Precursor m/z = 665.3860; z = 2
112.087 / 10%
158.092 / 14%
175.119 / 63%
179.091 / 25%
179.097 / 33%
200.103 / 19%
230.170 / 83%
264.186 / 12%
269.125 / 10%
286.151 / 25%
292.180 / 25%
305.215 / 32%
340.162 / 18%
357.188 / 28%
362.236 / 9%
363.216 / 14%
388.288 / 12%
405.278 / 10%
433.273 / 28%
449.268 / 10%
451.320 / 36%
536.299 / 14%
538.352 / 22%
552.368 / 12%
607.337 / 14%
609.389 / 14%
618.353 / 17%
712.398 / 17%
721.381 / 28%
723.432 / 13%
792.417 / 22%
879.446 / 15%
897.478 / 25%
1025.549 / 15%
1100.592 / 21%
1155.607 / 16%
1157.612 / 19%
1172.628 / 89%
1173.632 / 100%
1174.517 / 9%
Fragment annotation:
mz,ion
451.320,y1 +K[TMTpro]
538.352,y2 +S
609.389,y3 +A
723.432,y4 +N
362.236,b1 +[TMTpro]-G
449.268,b2 +S
536.299,b3 +S
607.337,b4 +A
721.381,b5 +N
792.417,b6 +A
879.446,b7 +S
305.215,cleaved tag
Possible peptides:
1. [TMTpro]-GSSANASK[TMTpro] (99%)
PTMs: a TMTpro tag on the N-terminus and a TMTpro tag on K8; Share of listed intensity explained: 23%; Backbone bonds with an ion: 7 of 7; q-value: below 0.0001; Organism: Homo sapiens

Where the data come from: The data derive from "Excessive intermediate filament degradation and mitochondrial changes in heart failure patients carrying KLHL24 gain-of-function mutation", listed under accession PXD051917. Taxonomy: Homo sapiens. The peptides result from digestion with trypsin. The fragmentation method was HCD, and the measurements were made on Orbitrap Exploris 480.